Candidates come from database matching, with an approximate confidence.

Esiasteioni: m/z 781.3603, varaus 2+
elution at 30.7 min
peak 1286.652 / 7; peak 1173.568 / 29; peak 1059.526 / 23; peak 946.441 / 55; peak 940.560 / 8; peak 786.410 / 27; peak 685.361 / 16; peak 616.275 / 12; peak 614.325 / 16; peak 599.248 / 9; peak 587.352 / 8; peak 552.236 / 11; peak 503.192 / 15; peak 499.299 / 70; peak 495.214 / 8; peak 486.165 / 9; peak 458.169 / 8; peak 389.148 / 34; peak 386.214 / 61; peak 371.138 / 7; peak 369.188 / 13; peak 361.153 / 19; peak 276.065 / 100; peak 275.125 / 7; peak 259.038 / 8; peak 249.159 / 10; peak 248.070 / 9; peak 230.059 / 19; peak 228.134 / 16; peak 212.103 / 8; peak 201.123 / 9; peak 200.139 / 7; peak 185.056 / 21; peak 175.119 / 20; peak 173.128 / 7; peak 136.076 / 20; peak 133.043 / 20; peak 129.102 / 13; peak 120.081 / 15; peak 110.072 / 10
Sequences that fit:
1) C(+57.02)DINLC(+57.02)TADLPNR	very strong, 99%
PTMs: carbamidomethylation on C1 and carbamidomethylation on C6
Precursor mass error: +2.3 ppm
Matched intensity: 77%
Bonds covered: 10 of 12
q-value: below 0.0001
Organism: Aliivibrio salmonicida
Measured neutral mass: 1560.706 Da
Fragment assignments: y1+ at 175.12 | y3+ at 386.21 | y4+ at 499.30 | y5+ at 614.33 | y6+ at 685.36 | y7+ at 786.41 | y8+ at 946.44 | y9+ at 1059.53 | y10+ at 1173.57 | y11+ at 1286.65 | b2+ at 276.07 | b3+ at 389.15 | b4+ at 503.19 | b5+ at 616.28 | y3-NH3+ at 369.19 | b3-H2O+ at 371.14 | b4-NH3+ at 486.17 | b5-NH3+ at 599.25 | a1+ at 133.04 | a2+ at 248.07 | a3+ at 361.15 | internal IN-CO at 200.14 | internal PN at 212.10 | internal IN at 228.13

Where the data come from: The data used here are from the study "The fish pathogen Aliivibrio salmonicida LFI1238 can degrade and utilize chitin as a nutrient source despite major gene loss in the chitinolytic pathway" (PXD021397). Species: Aliivibrio salmonicida LFI1238. Sample conditions: strain: LFI1238; medium: minimal medium with 1% beta-chitin as sole carbon source; time: mid-exponential phase. Peptides were generated by digestion with trypsin. MS/MS on Q Exactive, fragmentation by HCD.